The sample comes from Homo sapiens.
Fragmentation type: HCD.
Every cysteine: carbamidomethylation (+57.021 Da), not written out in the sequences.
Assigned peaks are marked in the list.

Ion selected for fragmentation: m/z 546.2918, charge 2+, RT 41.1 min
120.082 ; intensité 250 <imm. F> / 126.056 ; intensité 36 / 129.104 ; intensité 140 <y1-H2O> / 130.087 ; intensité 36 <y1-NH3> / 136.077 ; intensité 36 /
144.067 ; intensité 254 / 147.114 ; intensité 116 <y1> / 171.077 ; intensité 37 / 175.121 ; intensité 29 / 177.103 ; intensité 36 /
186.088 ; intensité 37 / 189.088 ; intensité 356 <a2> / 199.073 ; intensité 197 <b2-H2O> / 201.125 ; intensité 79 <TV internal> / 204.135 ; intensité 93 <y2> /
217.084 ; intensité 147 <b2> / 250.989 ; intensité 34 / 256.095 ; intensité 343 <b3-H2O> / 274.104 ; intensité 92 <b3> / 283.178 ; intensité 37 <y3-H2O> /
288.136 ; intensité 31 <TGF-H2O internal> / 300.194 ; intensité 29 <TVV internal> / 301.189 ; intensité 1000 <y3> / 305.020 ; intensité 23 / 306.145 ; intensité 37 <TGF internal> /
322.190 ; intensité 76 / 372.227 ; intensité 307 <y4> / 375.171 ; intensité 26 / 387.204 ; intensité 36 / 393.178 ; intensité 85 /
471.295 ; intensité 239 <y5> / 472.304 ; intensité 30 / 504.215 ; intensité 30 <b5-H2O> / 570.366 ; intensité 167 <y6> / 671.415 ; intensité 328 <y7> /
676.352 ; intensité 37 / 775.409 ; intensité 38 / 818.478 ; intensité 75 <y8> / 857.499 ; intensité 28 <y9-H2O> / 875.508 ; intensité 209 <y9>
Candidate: DTGFTVVAPGK (99%)
Modified residues: none; Chemical formula: C49H78N12O16; Calculated monoisotopic mass: 1090.5659 Da; Protein match: Cathepsin L2 (CTSV, O60911); Position in protein: 222-232; Organism: Homo sapiens; Order not shown by the fragments: D1-T2